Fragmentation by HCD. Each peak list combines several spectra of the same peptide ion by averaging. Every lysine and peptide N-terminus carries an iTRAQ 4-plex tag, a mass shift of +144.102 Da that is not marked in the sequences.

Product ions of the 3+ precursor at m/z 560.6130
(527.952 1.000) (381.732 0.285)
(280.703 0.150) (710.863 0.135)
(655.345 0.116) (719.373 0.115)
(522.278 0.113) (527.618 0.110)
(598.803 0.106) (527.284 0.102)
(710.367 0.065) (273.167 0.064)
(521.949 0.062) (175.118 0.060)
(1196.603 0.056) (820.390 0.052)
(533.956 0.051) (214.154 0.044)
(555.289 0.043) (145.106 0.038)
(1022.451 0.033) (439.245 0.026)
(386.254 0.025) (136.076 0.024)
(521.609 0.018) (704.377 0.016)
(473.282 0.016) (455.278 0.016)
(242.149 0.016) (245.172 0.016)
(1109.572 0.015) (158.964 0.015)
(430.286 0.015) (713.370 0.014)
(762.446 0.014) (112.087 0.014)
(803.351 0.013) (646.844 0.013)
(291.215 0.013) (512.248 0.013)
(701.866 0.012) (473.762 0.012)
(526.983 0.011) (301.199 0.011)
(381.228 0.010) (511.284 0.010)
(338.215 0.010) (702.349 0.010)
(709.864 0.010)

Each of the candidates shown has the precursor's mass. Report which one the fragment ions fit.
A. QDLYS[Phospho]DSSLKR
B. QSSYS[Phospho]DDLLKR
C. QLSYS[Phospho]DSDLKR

C

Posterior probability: 0.99
Interpreted peaks:
* 112.09 = immonium R-NH3
* 136.08 = immonium Y
* 145.11 = cleaved tag
* 175.12 = y(1)
* 245.17 = a(1)
* 273.17 = b(1)
* 280.70 = y(3)(2+)
* 338.22 = y(4)(2+)
* 381.73 = y(5)(2+)
* 386.25 = b(2)
* 430.29 = y(2)-NH3
* 439.25 = y(6)(2+)
* 473.28 = b(3)
* 527.95 = p-H3PO4(3+)
* 555.29 = y(8)-H3PO4(2+)
* 598.80 = y(9)-H3PO4(2+)
* 655.35 = y(10)-H3PO4(2+)
* 803.35 = b(5)
* 820.39 = b(6)-H3PO4
* 1022.45 = b(8)-H3PO4
* 1109.57 = y(8)-H3PO4
* 1196.60 = y(9)-H3PO4